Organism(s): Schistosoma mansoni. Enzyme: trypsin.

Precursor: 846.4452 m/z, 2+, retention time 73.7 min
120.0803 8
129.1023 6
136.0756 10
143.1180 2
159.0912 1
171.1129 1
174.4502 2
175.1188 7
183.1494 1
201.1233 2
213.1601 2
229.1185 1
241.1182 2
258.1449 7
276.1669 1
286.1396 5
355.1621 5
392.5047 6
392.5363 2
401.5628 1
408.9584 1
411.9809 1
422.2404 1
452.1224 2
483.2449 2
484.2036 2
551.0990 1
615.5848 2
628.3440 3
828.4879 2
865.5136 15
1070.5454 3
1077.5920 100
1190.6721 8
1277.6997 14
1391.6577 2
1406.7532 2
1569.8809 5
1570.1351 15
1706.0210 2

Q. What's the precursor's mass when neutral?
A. The expression (m/z − 1.00728) × 2 evaluates to 1690.876 Da.

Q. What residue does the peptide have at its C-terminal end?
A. Residue: arginine (R).

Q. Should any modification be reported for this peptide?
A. Nope.

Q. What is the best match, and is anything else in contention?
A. DGLESLPDSYLILTR
Conf.: very strong

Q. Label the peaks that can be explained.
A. 136.08 (imm(Y)), 143.12 (internal GL-28), 171.11 (internal GL), 175.12 (y1), 201.12 (internal SL), 258.14 (a3), 276.17 (y2), 286.14 (b3), 484.20 (b5-18), 865.51 (y7), 1077.59 (y9), 1190.67 (y10), 1277.70 (y11), 1406.75 (y12)

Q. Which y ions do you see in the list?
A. y1, y2, y7, y9, y10, y11 and y12.

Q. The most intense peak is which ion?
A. m/z 1077.5920: y9, the last 9 residues (PDSYLILTR), charge 1+.

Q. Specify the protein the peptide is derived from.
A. Titin (A0A5K4F423), residues 5584 to 5598.